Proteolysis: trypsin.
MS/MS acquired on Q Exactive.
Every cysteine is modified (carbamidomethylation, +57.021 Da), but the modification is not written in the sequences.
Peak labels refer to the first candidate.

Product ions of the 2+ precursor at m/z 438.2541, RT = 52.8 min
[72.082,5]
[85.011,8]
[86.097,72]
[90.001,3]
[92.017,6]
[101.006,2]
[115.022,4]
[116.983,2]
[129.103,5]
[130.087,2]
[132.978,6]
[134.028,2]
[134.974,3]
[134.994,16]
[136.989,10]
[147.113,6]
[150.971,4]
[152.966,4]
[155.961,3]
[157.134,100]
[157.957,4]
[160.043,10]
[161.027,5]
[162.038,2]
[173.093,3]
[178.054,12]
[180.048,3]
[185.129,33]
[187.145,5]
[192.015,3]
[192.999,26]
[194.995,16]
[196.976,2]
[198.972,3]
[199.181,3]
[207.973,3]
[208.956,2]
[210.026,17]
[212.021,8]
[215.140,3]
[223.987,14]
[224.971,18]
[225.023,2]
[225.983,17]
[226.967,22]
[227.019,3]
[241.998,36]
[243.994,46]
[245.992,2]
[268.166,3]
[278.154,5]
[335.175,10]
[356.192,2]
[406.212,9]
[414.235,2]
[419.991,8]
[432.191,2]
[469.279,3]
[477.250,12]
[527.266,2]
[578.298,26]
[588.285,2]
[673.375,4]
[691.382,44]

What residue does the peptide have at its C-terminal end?
Lysine (K)

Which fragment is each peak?
y1+ (147.11), y2+ (278.15), y3+ (335.18), y4+ (406.21), y5+ (477.25), y6+ (578.30), y7+ (691.38), b2+ (185.13), y1-H2O+ (129.10), y1-NH3+ (130.09), y7-H2O+ (673.38), a2+ (157.13), int(TA) (173.09), int(LT-CO) (187.15), int(LT) (215.14), imm L/I (86.10)

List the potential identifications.
AILTAAGMK
Probability correct: 0.99
Lower-ranked matches: nothing close

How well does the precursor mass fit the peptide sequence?
Taking 438.2546 as the calculated m/z, the error equals -1.1 ppm.